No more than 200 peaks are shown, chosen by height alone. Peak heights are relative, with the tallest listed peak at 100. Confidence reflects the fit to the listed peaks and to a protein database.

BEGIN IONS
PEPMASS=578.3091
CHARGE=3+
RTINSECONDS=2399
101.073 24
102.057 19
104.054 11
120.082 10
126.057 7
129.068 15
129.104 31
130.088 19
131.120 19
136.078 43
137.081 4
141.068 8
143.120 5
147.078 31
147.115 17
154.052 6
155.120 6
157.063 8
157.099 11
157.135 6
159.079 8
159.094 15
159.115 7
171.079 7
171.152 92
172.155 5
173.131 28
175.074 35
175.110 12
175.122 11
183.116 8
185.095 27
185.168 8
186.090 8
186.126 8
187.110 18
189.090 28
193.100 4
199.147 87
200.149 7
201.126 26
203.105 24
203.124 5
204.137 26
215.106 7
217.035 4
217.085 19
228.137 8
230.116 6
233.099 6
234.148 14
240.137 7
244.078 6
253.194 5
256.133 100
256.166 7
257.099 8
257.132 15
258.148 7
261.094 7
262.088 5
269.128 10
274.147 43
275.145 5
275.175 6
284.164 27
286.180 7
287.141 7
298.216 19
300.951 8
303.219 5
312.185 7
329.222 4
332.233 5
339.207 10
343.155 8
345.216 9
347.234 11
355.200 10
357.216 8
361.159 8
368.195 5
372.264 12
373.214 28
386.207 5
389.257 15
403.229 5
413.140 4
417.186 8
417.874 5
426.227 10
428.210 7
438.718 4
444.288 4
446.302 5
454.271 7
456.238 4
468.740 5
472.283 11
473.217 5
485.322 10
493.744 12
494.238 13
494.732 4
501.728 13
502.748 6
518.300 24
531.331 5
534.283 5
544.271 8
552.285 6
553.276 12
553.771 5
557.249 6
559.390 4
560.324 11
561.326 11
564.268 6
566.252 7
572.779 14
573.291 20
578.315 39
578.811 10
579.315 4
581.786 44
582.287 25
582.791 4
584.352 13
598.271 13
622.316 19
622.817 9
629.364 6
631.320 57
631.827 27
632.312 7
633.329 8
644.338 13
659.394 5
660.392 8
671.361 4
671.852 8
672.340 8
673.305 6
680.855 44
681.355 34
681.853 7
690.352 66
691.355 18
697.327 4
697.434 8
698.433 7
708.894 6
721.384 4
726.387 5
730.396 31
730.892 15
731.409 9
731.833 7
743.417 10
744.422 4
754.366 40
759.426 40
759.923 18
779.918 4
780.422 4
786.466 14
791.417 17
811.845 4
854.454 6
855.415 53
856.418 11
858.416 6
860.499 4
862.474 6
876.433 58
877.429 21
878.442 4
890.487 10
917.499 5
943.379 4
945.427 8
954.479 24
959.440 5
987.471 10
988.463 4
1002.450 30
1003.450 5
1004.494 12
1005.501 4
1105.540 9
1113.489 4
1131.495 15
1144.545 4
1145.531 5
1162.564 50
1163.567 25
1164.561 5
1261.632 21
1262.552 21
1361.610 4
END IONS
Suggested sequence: SSVVVVGTQWGDEGKGK
Estimated confidence: very strong, 99%
Also possible: none found
Molecular formula: C75H121N21O26 | Theoretical neutral mass: 1731.8792 Da | Mass error: +15.2 ppm | Explained intensity: 46% | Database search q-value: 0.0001
Peaks accounted for: b3-H2O (256.133) | y7 (690.352) | y8 (876.433) | y12²⁺ (631.320) | y11 (1162.564) | y11²⁺ (581.786) | y13²⁺ (680.855) | b3 (274.147) | b2 (175.074) | y13²⁺ 13C (681.355) | y1-H2O (129.104) | y14²⁺ (730.396) | a2 (147.078) | b4 (373.214) | y2 (204.137) | y11 13C (1163.567) | y11²⁺ 13C (582.287) | y5 (518.300) | imm. Q (101.073) | y8 13C (877.429) | y12 (1261.632) | internal-VVV (298.216) | y12-H2O²⁺ (622.316) | imm. E (102.057) | y1-NH3 (130.088) | y7 13C (691.355) | y2-NH3 (187.110) | y1 (147.115) | imm. W (159.094) | y4 (389.257) | y14²⁺ 13C (730.892) | y11-H2O²⁺ (572.779) | y9-NH3²⁺ (494.238) | y10²⁺ (553.276) | y9-H2O²⁺ (493.744) | y9 (1004.494) | b5 (472.283) | internal-GTQ-H2O (269.128) | y9-NH3 (987.471) | b4-H2O (355.200) | a4 (345.216) | y10 (1105.540) | y12-H2O²⁺ 13C (622.817) | y7-H2O (672.340) | internal-VVGT (357.216) | y2-H2O (186.126) | b2-H2O (157.063) | y10-H2O²⁺ (544.271) | y13-H2O²⁺ (671.852) | y6 (633.329) | internal-GTQ (287.141) | internal-VGT (258.148) | internal-SVV (286.180) | internal-VGT-H2O (240.137) | b5-H2O (454.271) | y13²⁺ 13C2 (681.853) | y8-H2O (858.416) | y9²⁺ (502.748) | internal-GTQW (473.217) | y11 13C2 (1164.561) | y11-NH3 (1145.531) | internal-VGTQ (386.207) | y3 (332.233) | y9 13C (1005.501) | y11-H2O (1144.545) | y15²⁺ (779.918) | y8²⁺ (438.718) | y15²⁺ 13C (780.422) | y14-H2O²⁺ (721.384) | y11²⁺ 13C2 (582.791) | a5 (444.288)

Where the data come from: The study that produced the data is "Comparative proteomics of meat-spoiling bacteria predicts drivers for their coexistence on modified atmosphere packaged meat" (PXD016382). Sample conditions: material: bacterial cells; medium: meat simulation medium; time: exponential growth phase. Protein cleavage by trypsin. Instrument: Q Exactive HF-X (fragmentation by HCD).